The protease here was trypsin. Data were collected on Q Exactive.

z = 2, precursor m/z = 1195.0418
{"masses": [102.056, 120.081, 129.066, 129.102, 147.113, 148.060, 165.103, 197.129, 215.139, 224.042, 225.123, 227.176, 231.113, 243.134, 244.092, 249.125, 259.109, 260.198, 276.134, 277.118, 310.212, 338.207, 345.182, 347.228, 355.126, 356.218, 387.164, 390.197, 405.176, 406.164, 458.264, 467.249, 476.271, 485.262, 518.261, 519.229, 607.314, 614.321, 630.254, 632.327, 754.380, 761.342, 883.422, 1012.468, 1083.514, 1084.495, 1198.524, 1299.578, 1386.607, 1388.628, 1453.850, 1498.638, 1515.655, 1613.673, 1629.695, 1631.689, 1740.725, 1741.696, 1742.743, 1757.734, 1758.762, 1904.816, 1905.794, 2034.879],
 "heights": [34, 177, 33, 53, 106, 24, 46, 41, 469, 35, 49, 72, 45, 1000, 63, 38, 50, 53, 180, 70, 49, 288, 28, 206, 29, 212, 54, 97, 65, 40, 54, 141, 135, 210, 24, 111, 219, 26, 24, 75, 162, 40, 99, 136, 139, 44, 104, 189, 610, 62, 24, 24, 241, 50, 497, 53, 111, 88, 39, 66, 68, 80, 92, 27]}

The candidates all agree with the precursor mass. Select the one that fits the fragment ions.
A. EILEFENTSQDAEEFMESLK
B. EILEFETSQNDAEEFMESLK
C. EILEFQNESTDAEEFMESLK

(C)
Number of matched b and y ions: 16 for A, 16 for B and 20 for C.

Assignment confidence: confident
Labelled peaks: 102.06 = a1; 120.08 = F immonium; 129.10 = y1-H2O; 147.11 = y1; 215.14 = a2; 225.12 = b2-H2O; 227.18 = internal IL; 243.13 = b2; 244.09 = internal NE; 249.13 = internal EF-CO; 259.11 = internal EF-H2O; 260.20 = y2; 276.13 = internal FQ; 277.12 = internal EF; 338.21 = b3-H2O; 347.23 = y3; 356.22 = b3; 387.16 = internal EFQ-H2O; 405.18 = internal EFQ; 458.26 = y4-H2O; 467.25 = b4-H2O; 476.27 = y4; 485.26 = b4; 518.26 = internal LEFQ; 607.31 = y5; 614.32 = b5-H2O; 632.33 = b5; 754.38 = y6; 883.42 = y7; 1012.47 = y8; 1083.51 = y9; 1198.52 = y10; 1299.58 = y11; 1386.61 = y12; 1498.64 = y13-NH3; 1515.66 = y13; 1629.70 = y14; 1740.73 = y15-NH3; 1757.73 = y15; 1904.82 = y16